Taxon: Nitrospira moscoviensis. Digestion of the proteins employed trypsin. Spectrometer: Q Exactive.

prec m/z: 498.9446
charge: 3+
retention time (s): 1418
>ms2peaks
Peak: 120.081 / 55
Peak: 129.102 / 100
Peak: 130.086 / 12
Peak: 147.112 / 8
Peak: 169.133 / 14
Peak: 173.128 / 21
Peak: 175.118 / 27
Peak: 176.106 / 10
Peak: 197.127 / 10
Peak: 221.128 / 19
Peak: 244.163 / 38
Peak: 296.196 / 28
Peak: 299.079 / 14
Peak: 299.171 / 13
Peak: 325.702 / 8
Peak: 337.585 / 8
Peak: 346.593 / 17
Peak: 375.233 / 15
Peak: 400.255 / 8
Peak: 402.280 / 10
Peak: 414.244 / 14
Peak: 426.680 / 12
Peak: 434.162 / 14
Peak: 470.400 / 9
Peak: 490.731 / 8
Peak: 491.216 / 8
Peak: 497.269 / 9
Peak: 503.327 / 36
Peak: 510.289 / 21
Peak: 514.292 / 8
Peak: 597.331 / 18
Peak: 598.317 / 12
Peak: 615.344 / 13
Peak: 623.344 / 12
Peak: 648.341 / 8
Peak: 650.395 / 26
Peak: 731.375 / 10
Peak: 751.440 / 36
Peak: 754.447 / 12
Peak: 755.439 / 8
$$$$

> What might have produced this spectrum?
#1 KGTLNTETFTVRK [firm, 99%]

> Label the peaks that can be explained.
y1	147.112
y3	402.280
y4	503.327
y5	650.395
y5++	325.702
y6	751.440
b4	400.255
b5	514.292
b6	615.344
y1-H2O	129.102
y1-NH3	130.086
b5-NH3	497.269
b6-H2O	597.331
b6-NH3	598.317
b6-H2O++	299.171
imm. F	120.081

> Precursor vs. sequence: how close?
The calculated m/z comes out at 498.9473, for an error of -5.5 ppm.

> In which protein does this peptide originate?
Large ribosomal subunit protein bL19 (rplS, A0A0K2GG95), residues 50 to 62.